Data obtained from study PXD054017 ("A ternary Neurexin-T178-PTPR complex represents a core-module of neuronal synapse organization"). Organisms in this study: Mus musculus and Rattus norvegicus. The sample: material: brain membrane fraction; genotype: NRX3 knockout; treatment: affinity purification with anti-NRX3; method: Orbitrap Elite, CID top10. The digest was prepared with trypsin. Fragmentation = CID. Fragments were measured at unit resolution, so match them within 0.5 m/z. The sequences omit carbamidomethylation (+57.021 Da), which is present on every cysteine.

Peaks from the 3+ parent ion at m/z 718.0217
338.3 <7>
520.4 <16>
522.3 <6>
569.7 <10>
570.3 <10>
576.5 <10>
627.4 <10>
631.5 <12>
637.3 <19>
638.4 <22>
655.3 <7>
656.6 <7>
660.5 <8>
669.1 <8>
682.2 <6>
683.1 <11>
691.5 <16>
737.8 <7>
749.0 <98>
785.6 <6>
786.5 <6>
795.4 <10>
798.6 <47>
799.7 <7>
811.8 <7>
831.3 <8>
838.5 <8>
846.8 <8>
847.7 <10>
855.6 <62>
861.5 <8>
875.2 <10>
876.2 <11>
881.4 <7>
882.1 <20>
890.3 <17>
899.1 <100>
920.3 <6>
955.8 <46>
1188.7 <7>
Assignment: ELLSNVDQDVHELEK(+27.99)EAR [toss-up, 60%]
Annotation: 338.3 [b(3)-H2O]; 520.4 [y(8) 2+]; 569.7 [y(9) 2+]; 627.4 [y(10) 2+]; 637.3 [y(16) 3+]; 638.4 [b(6)-H2O]; 656.6 [b(6)]; 660.5 [y(5)]; 691.5 [y(11) 2+]; 737.8 [b(13)-H2O 2+]; 749.0 [y(12) 2+]; 798.6 [y(13) 2+]; 811.8 [b(14) 2+]; 855.6 [y(14) 2+]; 881.4 [b(8)-H2O]; 899.1 [y(15) 2+]; 955.8 [y(16) 2+]